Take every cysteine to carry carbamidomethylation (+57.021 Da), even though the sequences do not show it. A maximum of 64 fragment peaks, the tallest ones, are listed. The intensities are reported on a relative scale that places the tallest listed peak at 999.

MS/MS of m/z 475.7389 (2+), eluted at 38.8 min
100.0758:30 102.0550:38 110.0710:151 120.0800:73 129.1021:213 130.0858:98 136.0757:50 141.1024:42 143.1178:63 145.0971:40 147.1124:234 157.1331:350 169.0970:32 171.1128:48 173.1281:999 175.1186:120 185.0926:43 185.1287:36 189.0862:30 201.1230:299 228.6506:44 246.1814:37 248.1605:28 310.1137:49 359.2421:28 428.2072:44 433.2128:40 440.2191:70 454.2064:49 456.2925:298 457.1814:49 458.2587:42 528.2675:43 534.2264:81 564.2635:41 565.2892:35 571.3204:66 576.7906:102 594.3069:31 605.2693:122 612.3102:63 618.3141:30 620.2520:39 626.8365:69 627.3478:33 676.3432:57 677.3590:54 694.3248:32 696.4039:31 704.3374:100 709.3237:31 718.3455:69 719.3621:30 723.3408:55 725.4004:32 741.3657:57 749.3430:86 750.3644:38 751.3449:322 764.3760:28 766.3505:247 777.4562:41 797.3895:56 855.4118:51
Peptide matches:
  AIGDHFYK - confident, 99%
Calculated mass: 949.4658 Da | Mass error: -2.6 ppm | Explained intensity: 28% | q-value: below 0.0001 | Neutral mass: 949.463 Da
Assigned peaks:
ion	m/z
immonium H	110.0710
immonium F	120.0800
y1-H2O	129.1021
y1-NH3	130.0858
immonium Y	136.0757
y1	147.1124
a2	157.1331
b2	185.1287
internal-GDH	310.1137
y7++	440.2191
internal-GDHF	457.1814
y4	594.3069
y5	709.3237
y6	766.3505

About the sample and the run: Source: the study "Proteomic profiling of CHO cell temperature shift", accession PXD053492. The origin of the sample is Cricetulus griseus. Sample details: strain: CHO-K1 (monoclonal antibody producing); material: cells; medium: SFM-II; treatment: 37 °C (no shift). The enzyme used for digestion was trypsin. For these measurements the instrument was Orbitrap Eclipse and fragmentation was done by HCD.